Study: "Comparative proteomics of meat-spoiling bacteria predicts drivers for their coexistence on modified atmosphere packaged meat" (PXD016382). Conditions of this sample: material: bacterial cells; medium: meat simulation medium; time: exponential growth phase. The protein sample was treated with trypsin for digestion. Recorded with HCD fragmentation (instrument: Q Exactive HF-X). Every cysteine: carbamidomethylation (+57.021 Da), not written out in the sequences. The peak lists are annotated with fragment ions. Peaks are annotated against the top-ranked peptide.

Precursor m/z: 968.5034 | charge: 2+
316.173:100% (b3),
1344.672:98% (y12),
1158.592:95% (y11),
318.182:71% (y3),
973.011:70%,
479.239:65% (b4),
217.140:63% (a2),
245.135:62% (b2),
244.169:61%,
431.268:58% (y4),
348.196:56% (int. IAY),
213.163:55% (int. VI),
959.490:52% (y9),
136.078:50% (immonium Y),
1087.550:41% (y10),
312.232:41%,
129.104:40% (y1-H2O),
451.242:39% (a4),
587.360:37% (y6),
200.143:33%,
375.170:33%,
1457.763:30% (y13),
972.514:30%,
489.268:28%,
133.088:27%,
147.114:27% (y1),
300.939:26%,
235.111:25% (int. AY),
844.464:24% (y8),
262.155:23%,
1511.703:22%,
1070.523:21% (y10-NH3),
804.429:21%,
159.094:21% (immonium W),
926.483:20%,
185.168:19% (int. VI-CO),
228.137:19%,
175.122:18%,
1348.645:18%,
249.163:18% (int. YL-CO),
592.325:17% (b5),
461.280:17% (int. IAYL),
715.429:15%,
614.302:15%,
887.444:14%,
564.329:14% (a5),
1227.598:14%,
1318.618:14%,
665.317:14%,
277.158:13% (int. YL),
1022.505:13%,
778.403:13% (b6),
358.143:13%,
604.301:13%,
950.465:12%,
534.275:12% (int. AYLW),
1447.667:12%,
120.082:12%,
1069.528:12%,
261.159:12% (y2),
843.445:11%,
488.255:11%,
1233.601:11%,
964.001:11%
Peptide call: MIAYLWAQDEQGVIGNK
Posterior probability: 99%
Other possibilities: none
Calculated mass: 1934.9560 Da | Mass error: +18.7 ppm | Bonds covered: 13 of 16 | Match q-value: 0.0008 | Organism: Carnobacterium maltaromaticum | Measured neutral mass: 1934.992 Da